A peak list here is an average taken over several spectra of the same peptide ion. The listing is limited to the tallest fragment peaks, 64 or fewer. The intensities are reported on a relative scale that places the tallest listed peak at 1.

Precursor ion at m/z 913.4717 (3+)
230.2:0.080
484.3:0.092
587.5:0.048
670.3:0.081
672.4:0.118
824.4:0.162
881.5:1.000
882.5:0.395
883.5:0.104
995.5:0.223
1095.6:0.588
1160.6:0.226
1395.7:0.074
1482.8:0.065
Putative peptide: MTKPIVFSGAQPSGELTIGNYMGALR [60%]; another sequence or form [40%]
Annotation:
230.2:0.080 none
484.3:0.092 none
587.5:0.048 none
670.3:0.081 b6
672.4:0.118 b13++
824.4:0.162 y7
881.5:1.000 y8
882.5:0.395 y8 isotope
883.5:0.104 none
995.5:0.223 none
1095.6:0.588 y10
1160.6:0.226 b11
1395.7:0.074 none
1482.8:0.065 none

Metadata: Sample species: Escherichia coli. Fragmentation by HCD. Fragment tolerance: 0.5 m/z.